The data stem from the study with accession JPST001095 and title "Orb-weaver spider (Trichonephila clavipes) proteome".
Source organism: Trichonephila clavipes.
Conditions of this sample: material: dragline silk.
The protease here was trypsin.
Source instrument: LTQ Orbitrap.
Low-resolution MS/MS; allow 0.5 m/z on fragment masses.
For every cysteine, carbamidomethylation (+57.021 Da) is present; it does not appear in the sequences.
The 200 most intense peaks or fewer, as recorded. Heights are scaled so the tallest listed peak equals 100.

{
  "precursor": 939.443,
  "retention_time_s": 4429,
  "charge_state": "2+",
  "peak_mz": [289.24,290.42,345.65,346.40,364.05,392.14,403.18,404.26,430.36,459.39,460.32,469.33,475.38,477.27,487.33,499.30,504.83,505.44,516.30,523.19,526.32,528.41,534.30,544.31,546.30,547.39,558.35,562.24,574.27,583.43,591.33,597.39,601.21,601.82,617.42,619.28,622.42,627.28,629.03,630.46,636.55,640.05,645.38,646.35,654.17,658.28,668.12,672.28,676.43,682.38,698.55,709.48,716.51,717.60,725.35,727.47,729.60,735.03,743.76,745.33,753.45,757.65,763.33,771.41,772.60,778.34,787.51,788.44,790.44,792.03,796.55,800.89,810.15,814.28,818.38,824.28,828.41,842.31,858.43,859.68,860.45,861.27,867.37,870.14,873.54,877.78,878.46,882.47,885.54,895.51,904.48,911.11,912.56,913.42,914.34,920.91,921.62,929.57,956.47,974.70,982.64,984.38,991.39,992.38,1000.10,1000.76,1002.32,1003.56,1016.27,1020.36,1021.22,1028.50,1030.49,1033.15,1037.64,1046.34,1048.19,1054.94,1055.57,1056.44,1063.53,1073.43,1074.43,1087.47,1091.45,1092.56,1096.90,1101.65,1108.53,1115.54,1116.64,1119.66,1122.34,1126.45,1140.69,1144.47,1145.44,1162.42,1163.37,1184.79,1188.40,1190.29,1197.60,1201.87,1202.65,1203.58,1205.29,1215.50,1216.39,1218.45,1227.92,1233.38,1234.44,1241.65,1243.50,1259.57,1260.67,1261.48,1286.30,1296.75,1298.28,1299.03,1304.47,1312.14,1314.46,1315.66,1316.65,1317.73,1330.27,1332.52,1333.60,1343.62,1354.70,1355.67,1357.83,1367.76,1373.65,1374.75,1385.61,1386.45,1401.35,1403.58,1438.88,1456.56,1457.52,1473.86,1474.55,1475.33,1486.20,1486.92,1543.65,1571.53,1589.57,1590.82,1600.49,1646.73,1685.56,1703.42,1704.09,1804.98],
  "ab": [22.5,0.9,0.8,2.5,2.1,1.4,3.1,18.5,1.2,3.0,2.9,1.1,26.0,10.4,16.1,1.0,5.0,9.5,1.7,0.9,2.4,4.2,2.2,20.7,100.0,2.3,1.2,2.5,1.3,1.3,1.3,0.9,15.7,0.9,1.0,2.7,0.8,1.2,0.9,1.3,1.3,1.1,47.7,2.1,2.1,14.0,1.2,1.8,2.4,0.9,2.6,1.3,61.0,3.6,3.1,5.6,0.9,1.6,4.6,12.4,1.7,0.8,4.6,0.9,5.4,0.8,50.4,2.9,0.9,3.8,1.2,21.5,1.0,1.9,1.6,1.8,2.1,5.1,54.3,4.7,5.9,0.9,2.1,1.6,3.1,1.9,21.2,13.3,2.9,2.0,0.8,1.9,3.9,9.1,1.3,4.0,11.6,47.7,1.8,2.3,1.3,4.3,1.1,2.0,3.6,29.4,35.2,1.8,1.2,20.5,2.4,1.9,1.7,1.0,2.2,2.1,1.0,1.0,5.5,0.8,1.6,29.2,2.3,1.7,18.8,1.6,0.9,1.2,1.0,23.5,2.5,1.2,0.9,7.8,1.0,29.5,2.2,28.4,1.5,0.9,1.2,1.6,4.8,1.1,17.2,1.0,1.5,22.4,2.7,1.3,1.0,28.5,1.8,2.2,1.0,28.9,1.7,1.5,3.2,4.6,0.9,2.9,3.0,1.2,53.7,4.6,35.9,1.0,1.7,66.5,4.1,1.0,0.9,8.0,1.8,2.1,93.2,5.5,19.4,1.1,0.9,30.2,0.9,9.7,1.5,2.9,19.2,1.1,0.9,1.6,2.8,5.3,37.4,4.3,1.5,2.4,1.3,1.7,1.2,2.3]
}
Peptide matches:
1. GGYGGLGRGSDAAAAAAADGGR	0.95
Molecular formula: C75H120N28O29
Intensity explained: 39%
From protein: Major ampullate spidroin 3B variant 1 (MaSp3B1, A0A8X6WL15)
Location: 2552-2573
Precursor neutral mass: 1876.871 Da
Order taken from the database: G5-L6, R8-A16, G21-R22
Peak assignments: 546.30 (y6), 1373.65 (y16), 1332.52 (b16), 1589.57 (b19), 1316.65 (y15), 1403.58 (b17), 475.38 (y5), 289.24 (y3), 800.89 (y19++), 544.31 (b7-H2O), 1385.61 (b17-H2O), 1474.55 (b18), 1091.45 (a13), 404.26 (y4), 487.33 (b6-H2O), 882.47 (y20++), 477.27 (a6), 1456.56 (b18-H2O), 505.44 (b6), 1355.67 (y16-H2O), 1374.75 (y16 iso1), 772.60 (y18++), 1333.60 (b16 iso1), 1543.65 (y18), 562.24 (b7), 1646.73 (b20), 547.39 (y6 iso1), 534.30 (a7), 364.05 (a5), 1457.52 (b18-H2O iso1), 1386.45 (b17-H2O iso1), 1317.73 (y15 iso1)